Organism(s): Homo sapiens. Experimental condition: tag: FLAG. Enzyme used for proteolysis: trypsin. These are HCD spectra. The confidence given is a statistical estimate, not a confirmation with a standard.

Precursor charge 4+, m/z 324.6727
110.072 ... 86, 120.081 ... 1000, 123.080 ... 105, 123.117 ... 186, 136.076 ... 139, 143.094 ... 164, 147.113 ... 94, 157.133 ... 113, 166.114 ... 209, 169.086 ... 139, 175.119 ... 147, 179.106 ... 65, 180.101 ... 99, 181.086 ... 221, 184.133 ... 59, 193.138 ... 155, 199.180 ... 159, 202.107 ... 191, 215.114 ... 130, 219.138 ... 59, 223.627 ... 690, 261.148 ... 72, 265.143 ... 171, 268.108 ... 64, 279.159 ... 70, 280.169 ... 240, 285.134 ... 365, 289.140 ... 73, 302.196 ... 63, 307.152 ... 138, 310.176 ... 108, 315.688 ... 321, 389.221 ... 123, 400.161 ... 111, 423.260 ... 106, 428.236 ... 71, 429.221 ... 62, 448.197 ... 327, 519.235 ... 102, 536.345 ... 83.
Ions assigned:
- 120.08: Imm-F
- 223.63: y3++
- 285.13: b2
- 448.20: b3
- 315.69: y5++
- 280.17: y4++
- 166.11: y2++
- 175.12: y1
- 136.08: Imm-Y
- 215.11: y3-NH3++
- 389.22: y6++
- 519.24: b4
- 110.07: Imm-H
- 428.24: y3-H2O
- 429.22: y3-NH3
Top candidate: FHYAFALN[Deamidated]RR [confident]
Intensity explained: 58%; Cleavages seen: 8 of 9; Order not shown by the fragments: F1-H2